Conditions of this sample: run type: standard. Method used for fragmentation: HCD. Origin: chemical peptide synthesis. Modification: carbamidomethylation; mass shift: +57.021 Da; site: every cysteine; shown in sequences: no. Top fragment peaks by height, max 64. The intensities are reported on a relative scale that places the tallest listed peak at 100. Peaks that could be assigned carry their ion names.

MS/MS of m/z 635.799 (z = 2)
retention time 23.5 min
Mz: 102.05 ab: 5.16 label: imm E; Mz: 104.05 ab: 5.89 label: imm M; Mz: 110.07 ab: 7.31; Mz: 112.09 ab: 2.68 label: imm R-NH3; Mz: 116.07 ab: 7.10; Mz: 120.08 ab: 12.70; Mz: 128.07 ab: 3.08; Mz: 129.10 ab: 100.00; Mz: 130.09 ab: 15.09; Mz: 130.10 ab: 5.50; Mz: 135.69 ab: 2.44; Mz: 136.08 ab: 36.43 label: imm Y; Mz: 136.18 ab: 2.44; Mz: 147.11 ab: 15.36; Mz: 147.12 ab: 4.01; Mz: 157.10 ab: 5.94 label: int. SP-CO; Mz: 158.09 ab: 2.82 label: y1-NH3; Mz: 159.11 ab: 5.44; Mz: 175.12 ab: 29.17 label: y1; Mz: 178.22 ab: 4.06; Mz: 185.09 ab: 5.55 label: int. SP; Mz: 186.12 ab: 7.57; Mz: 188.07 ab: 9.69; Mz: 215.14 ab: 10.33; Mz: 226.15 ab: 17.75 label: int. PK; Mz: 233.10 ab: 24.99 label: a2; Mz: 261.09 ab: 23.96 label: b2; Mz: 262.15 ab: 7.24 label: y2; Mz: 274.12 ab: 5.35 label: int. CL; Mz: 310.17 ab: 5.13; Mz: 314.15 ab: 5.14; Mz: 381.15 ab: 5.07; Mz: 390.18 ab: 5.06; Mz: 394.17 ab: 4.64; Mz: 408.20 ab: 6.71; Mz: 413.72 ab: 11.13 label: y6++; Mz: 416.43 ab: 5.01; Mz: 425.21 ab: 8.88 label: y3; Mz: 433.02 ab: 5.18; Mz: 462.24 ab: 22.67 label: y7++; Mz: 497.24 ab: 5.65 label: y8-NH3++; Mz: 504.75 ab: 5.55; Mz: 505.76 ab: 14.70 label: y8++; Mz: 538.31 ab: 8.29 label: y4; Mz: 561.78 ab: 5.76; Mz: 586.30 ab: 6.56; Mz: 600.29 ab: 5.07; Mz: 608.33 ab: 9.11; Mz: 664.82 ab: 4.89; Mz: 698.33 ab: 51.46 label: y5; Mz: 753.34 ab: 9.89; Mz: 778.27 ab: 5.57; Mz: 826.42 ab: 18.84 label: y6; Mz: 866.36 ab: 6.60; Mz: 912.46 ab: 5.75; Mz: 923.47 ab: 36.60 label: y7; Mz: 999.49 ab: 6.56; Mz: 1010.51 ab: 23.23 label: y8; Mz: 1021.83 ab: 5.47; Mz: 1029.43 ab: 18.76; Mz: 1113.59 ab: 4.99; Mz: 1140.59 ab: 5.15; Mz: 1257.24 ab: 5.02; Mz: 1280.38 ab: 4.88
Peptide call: MESPKCLYSR [0.99]
Theoretical neutral mass: 1269.5846 Da; Cleavages seen: 8 of 9